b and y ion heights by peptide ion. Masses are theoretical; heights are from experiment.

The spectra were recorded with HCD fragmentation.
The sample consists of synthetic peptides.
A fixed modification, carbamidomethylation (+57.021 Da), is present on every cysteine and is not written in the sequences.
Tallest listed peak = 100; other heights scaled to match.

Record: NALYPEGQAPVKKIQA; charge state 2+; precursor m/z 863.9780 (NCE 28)
[186.087,23] (b2), [218.114,8] (y2), [299.171,100] (b3), [331.198,2] (y3), [459.293,6] (y4)
[462.235,18] (b4), [520.317,2] (y10 2+), [587.388,5] (y5), [633.364,43] (y12 2+), [688.330,1] (b6)
[714.896,23] (y13 2+), [755.425,6] (b14 2+), [771.438,6] (y14 2+), [783.509,15] (y7), [806.956,4] (y15 2+)
[819.454,6] (b15 2+), [854.546,8] (y8), [873.410,1] (b8), [944.447,4] (b9), [1039.626,8] (y10)
[1168.668,4] (y11), [1265.721,69] (y12), [1396.758,2] (b13), [1428.785,10] (y13), [1509.842,4] (b14)